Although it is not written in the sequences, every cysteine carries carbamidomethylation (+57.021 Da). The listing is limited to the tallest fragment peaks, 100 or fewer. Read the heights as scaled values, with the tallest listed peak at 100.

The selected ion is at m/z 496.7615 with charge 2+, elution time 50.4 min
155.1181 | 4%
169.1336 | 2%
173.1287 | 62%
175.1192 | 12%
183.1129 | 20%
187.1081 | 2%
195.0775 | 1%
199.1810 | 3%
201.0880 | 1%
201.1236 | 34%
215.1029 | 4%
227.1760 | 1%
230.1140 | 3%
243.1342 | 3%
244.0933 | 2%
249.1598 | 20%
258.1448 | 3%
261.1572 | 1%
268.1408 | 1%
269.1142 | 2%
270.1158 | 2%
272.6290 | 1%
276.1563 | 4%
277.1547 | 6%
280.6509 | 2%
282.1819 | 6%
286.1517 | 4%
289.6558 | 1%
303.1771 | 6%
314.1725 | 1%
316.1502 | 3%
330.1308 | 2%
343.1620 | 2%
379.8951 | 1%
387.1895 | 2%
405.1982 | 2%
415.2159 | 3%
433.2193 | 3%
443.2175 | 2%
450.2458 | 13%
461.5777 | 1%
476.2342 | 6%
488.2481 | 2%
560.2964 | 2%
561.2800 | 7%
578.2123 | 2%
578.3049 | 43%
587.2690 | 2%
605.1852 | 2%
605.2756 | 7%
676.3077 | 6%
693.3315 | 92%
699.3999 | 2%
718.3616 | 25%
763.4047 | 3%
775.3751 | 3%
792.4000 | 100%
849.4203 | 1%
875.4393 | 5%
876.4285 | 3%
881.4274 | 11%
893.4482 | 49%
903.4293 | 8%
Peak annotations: y(1) +R 175.1192, y(2) +Q 303.1771, y(3) +F 450.2458, y(4) +Q 578.3049, y(4)^2+ 289.6558, y(5) +D 693.3315, y(6) +V 792.4000, y(7) +T 893.4482, b(2) +VT 201.1236, b(4) +VD 415.2159, y(2)-17 286.1517, y(3)-17 433.2193, y(4)-18 560.2964, y(4)-17 561.2800, y(5)-17 676.3077, y(6)-17 775.3751, y(7)-18 875.4393, y(7)-17 876.4285, b(2)-18 183.1129, b(3)-18 282.1819, a(2) 173.1287, parent-17^2+ 488.2481, int VD-28 187.1081, int VD 215.1029, int DQ 244.0933, int TVD 316.1502, int VDQ 343.1620
ID: VTVDQFQR 99%
Chemical formula: C43H69N13O14
Calculated mass: 991.5087 Da
Mass error: -0.2 ppm
Intensity explained: 78%
Species: Aquifex aeolicus
Order not fixed by the main ion series: none
Likely co-fragmented peptide: LYLEAEEK (2+), giving y(2) 276.1563, b(2) 277.1547, y(3) 405.1982, y(4) 476.2342, y(5) 605.2756, y(6) 718.3616, y(7) 881.4274

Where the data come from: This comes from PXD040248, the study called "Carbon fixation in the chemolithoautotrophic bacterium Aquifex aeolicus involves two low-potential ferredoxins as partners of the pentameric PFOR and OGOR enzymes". The sample derives from Aquifex aeolicus. Recorded for this sample: strain: VF5; material: cells; medium: SME mineral medium with thiosulfate under H2/CO2; time: late exponential phase; extract: total protein extract (5% SDS), S-Trap digestion. Digestion enzyme: trypsin. The peptide ions were fragmented by HCD; the mass spectrometer was Q Exactive.